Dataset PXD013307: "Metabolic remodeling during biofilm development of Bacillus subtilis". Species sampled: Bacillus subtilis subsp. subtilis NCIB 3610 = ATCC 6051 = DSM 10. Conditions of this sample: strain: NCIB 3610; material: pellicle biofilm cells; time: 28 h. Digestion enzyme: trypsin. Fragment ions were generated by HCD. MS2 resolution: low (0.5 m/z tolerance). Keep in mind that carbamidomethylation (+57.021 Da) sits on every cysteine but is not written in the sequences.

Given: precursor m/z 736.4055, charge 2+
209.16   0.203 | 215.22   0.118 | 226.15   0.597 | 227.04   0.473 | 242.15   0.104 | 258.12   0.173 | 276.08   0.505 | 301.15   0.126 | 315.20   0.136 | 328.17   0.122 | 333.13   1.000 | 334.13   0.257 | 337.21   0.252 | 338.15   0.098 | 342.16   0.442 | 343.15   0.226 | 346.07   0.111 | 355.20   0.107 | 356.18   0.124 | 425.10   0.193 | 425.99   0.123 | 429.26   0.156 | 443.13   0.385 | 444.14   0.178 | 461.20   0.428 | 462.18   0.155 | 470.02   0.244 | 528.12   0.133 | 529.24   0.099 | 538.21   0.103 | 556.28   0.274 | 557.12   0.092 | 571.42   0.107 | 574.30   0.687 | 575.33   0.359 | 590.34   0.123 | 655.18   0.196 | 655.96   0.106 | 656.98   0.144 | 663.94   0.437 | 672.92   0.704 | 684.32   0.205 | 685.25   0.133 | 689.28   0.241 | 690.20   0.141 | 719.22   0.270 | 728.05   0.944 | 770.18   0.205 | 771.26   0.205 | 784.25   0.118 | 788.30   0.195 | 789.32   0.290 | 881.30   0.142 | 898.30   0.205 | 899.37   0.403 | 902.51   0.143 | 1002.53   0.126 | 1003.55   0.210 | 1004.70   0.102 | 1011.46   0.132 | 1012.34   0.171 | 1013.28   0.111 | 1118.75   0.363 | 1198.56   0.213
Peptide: KPEDTIVDIKGEK (prob. 98%)
Modified residues: none; Monoisotopic mass: 1470.7930 Da; Precursor error: +2.4 ppm; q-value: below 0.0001; Protein: Protein AroA(G) (aroA, P39912); Position in protein: 101-113; Organism: Bacillus subtilis; Measured neutral mass: 1470.796 Da
Interpreted peaks:
209.16   0.203 "b2-NH3" | 215.22   0.118 "?" | 226.15   0.597 "b2" | 227.04   0.473 "?" | 242.15   0.104 "?" | 258.12   0.173 "y2-H2O" | 276.08   0.505 "y2" | 301.15   0.126 "?" | 315.20   0.136 "?" | 328.17   0.122 "?" | 333.13   1.000 "y3" | 334.13   0.257 "?" | 337.21   0.252 "b3-H2O" | 338.15   0.098 "?" | 342.16   0.442 "?" | 343.15   0.226 "?" | 346.07   0.111 "?" | 355.20   0.107 "b3" | 356.18   0.124 "?" | 425.10   0.193 "?" | 425.99   0.123 "?" | 429.26   0.156 "?" | 443.13   0.385 "?" | 444.14   0.178 "?" | 461.20   0.428 "y4" | 462.18   0.155 "y4 iso1" | 470.02   0.244 "b4" | 528.12   0.133 "?" | 529.24   0.099 "?" | 538.21   0.103 "?" | 556.28   0.274 "y5-H2O" | 557.12   0.092 "y5-H2O iso1" | 571.42   0.107 "?" | 574.30   0.687 "y5" | 575.33   0.359 "?" | 590.34   0.123 "?" | 655.18   0.196 "?" | 655.96   0.106 "?" | 656.98   0.144 "?" | 663.94   0.437 "?" | 672.92   0.704 "?" | 684.32   0.205 "b6" | 685.25   0.133 "?" | 689.28   0.241 "y6" | 690.20   0.141 "y6 iso1" | 719.22   0.270 "?" | 728.05   0.944 "?" | 770.18   0.205 "?" | 771.26   0.205 "?" | 784.25   0.118 "?" | 788.30   0.195 "y7" | 789.32   0.290 "?" | 881.30   0.142 "b8-NH3" | 898.30   0.205 "b8" | 899.37   0.403 "?" | 902.51   0.143 "?" | 1002.53   0.126 "y9" | 1003.55   0.210 "?" | 1004.70   0.102 "?" | 1011.46   0.132 "b9" | 1012.34   0.171 "?" | 1013.28   0.111 "?" | 1118.75   0.363 "?" | 1198.56   0.213 "?"